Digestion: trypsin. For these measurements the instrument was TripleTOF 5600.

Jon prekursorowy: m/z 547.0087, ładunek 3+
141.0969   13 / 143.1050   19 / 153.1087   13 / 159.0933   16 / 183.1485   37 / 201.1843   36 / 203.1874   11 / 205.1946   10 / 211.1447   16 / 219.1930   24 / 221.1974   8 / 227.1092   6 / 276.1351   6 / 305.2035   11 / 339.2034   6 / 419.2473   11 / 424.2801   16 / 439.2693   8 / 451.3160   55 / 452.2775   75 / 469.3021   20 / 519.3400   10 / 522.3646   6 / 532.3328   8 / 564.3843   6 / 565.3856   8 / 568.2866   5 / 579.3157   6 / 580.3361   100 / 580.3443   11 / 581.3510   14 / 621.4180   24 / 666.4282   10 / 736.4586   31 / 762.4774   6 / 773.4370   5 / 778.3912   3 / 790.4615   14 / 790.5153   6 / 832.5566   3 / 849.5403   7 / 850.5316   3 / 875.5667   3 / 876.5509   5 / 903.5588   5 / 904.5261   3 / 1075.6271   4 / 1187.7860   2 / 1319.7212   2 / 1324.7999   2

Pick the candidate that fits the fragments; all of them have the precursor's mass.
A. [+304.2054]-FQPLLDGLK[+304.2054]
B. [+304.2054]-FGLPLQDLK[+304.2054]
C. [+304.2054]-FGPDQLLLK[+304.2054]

A, [+304.2054]-FQPLLDGLK[+304.2054]. Series b and y, matched ions: 9 for A, 3 for B and 3 for C.

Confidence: 0.99
Peaks accounted for:
- internal PL-CO, 183.1485
- internal PL, 211.1447
- internal QPL, 339.2034
- a1, 424.2801
- y1, 451.3160
- b1, 452.2775
- b2, 580.3361
- y3, 621.4180
- y4, 736.4586
- a4, 762.4774
- b4-NH3, 773.4370
- b4, 790.4615
- y5, 849.5403
- a5, 875.5667
- b5, 903.5588
- b7, 1075.6271